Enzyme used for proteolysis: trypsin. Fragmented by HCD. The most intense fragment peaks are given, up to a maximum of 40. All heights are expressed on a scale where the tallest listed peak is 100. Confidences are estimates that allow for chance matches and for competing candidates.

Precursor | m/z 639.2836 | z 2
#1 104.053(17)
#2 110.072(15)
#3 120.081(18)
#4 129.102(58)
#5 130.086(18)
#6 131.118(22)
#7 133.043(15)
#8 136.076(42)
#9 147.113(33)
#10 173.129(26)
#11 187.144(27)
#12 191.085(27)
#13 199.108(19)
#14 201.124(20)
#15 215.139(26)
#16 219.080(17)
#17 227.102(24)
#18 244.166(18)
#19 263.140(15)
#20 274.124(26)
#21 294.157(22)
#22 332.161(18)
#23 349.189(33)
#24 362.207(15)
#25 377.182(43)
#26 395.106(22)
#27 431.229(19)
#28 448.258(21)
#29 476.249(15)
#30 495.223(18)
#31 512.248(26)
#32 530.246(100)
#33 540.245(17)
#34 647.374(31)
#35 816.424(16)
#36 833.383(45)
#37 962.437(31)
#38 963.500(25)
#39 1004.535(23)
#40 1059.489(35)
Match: MSPEDAEEELK [favoured, 80%]; or something unlisted [outside chance, 20%]
Marked peaks:
#1 104.053(17) (Imm-M)
#2 110.072(15) (n/a)
#3 120.081(18) (n/a)
#4 129.102(58) (y(1)-18)
#5 130.086(18) (y(1)-17)
#6 131.118(22) (n/a)
#7 133.043(15) (n/a)
#8 136.076(42) (n/a)
#9 147.113(33) (y(1))
#10 173.129(26) (n/a)
#11 187.144(27) (n/a)
#12 191.085(27) (a(2))
#13 199.108(19) (n/a)
#14 201.124(20) (n/a)
#15 215.139(26) (n/a)
#16 219.080(17) (b(2))
#17 227.102(24) (n/a)
#18 244.166(18) (n/a)
#19 263.140(15) (n/a)
#20 274.124(26) (n/a)
#21 294.157(22) (n/a)
#22 332.161(18) (n/a)
#23 349.189(33) (n/a)
#24 362.207(15) (n/a)
#25 377.182(43) (n/a)
#26 395.106(22) (n/a)
#27 431.229(19) (n/a)
#28 448.258(21) (n/a)
#29 476.249(15) (n/a)
#30 495.223(18) (n/a)
#31 512.248(26) (n/a)
#32 530.246(100) (y(9)(2+))
#33 540.245(17) (n/a)
#34 647.374(31) (n/a)
#35 816.424(16) (n/a)
#36 833.383(45) (y(7))
#37 962.437(31) (y(8))
#38 963.500(25) (n/a)
#39 1004.535(23) (n/a)
#40 1059.489(35) (y(9))